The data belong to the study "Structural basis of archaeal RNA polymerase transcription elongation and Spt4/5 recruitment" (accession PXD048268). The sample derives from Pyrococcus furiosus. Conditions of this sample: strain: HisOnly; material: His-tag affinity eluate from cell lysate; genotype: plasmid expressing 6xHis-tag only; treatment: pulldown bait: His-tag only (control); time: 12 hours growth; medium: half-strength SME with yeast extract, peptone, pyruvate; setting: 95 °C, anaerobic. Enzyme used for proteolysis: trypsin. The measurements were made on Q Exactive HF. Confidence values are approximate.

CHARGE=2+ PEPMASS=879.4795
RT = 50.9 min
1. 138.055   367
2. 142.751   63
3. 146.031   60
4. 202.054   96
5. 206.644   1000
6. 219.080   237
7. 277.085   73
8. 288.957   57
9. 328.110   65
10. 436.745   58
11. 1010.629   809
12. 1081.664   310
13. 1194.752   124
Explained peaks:
* 219.080 = b2
* 277.085 = int M[Oxidation]E
* 1010.629 = y9
* 1081.664 = y10
* 1194.752 = y11
ID: AM[Oxidation]ESELAPILILATNR [0.90]
PTMs: oxidation on M2
Theoretical neutral mass: 1756.9393 Da
Error: +2.9 ppm
Bonds covered: 4 of 15
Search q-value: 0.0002
Protein match: DNA helicase (PFDSM3638_09290, A0A5C0XT38)
Location: 308-323
Protein's organism: Pyrococcus furiosus
Neutral mass: 1756.944 Da